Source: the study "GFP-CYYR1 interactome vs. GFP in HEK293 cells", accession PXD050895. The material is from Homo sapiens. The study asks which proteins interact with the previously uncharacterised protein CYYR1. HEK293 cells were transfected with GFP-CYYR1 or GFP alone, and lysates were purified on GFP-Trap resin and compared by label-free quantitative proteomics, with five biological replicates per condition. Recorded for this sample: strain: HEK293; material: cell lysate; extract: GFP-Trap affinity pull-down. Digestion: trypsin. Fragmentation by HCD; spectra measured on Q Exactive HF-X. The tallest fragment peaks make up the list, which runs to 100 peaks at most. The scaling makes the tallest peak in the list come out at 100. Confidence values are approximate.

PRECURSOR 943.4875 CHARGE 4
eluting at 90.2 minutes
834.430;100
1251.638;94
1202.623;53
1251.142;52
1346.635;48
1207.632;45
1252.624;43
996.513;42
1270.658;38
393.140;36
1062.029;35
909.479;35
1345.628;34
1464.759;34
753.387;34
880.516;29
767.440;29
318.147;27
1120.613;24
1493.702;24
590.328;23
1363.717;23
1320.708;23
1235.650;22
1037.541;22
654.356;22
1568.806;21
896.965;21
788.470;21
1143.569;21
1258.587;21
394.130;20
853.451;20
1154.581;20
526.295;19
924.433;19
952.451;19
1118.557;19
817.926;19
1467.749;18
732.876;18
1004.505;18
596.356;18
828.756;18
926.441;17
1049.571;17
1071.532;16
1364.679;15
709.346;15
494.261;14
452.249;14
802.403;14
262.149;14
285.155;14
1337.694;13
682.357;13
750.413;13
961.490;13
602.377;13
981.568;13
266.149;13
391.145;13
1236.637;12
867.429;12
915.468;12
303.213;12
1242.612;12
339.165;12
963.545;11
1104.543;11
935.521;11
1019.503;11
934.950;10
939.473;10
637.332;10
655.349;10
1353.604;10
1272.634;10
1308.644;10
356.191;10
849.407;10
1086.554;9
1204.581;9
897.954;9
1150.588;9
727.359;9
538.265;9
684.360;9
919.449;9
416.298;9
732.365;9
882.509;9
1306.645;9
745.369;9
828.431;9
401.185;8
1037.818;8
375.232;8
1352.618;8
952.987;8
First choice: VGQAGLQLLTSSDPPALDSQSAGITGADANFSVWIKR - high
PTMs: none
Intensity explained: 47%
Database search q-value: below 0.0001
Observed mass: 3769.921 Da
Residues whose order the peaks leave open: V1-Q3, G5-L6, S19-Q20, G23-I24, G26-A27, N30-F31, S32-V33, K36-R37
Fragment matches: [(303.21, "y2"), (416.30, "y3"), (602.38, "y4"), (788.47, "y6"), (1049.57, "y8"), (1120.61, "y9"), (1235.65, "y10"), (1363.72, "y12"), (682.36, "y12++"), (732.88, "y13++"), (817.93, "y15++"), (853.45, "y16++"), (896.97, "y17++"), (1004.51, "y19++"), (1062.03, "y20++"), (1118.56, "y21++"), (1202.62, "y23++"), (1251.14, "y24++"), (834.43, "y24+++"), (1308.64, "y25++"), (285.16, "b3"), (356.19, "b4"), (526.30, "b6"), (654.36, "b7"), (767.44, "b8"), (880.52, "b9"), (981.57, "b10"), (1270.66, "b13"), (1464.76, "b15"), (1242.61, "y24-NH3++"), (339.17, "b4-NH3"), (637.33, "b7-NH3"), (750.41, "b8-NH3"), (963.55, "b10-H2O"), (266.15, "int PPA"), (391.15, "int TSSD"), (494.26, "int PPALD"), (1251.64, "y24++ isotope")]